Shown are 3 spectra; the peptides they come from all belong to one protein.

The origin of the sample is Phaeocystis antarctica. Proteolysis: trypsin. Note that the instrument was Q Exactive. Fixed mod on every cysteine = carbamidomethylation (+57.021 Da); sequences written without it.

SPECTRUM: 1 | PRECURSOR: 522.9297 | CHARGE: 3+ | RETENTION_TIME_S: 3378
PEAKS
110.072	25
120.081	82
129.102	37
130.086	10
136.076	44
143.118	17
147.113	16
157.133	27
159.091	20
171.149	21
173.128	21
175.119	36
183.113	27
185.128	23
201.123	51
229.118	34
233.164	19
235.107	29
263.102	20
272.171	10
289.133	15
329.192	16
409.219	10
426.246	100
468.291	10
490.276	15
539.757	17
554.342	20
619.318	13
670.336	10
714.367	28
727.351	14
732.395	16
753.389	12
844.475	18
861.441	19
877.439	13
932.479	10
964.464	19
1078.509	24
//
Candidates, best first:
1. LDFLNSYCKPPGR: 0.99
Fragment assignments: 426.25: y4 | 120.08: Imm-F | 201.12: a2 | 136.08: Imm-Y | 175.12: y1 | 229.12: b2 | 235.11: internal DF-CO | 714.37: y6 | 1078.51: y9 | 263.10: internal DF | 554.34: y5 | 964.46: y8 | 539.76: y9++ | 329.19: y3 | 289.13: internal CK | 727.35: y12++ | 877.44: y7 | 409.22: y4-NH3

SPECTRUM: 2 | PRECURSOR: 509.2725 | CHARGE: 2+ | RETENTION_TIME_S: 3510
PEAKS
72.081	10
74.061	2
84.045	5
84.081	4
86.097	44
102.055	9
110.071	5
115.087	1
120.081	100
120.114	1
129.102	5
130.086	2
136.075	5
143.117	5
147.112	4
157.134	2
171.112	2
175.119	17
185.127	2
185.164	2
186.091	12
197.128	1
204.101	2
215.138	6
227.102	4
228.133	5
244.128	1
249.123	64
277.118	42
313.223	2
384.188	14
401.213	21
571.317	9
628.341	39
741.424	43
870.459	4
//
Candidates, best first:
1. FELGGIPER: 0.99
Fragment assignments: 120.08: Imm-F | 249.12: a2 | 86.10: Imm-L/I | 741.42: y7 | 277.12: b2 | 628.34: y6 | 401.21: y3 | 175.12: y1 | 384.19: y3-NH3 | 571.32: y5 | 102.06: Imm-E | 143.12: internal LG-CO | 228.13: internal LGG | 84.05: Imm-E-H2O | 870.46: y8 | 227.10: internal PE | 171.11: internal LG

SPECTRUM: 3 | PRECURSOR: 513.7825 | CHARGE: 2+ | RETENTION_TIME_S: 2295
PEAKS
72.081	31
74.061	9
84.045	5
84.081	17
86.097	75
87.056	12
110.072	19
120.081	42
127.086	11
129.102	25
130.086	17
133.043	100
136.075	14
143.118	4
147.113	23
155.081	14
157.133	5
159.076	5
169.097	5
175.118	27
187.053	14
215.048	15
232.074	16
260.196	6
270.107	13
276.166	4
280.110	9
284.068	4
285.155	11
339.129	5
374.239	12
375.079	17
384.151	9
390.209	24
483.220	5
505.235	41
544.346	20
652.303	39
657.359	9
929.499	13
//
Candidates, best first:
1. PGDNVGLNIK: 0.99
Fragment assignments: 86.10: Imm-L/I | 72.08: Imm-V | 129.10: y1-H2O | 147.11: y1 | 544.35: y5 | 84.08: Imm-K-NH3 | 130.09: y1-NH3 | 155.08: b2 | 270.11: b3 | 929.50: y9 | 87.06: Imm-N | 374.24: y3 | 285.16: internal GLN | 127.09: a2 | 384.15: b4 | 260.20: y2 | 483.22: b5

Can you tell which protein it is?
Tr-type G domain-containing protein (PANT1444_LOCUS10410, A0A7S0ELL7).

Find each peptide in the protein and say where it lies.
FELGGIPER (30-38), LDFLNSYCKPPGR (244-256), PGDNVGLNIK (325-334).

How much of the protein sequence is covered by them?
32 of the 479 residues, or 7%.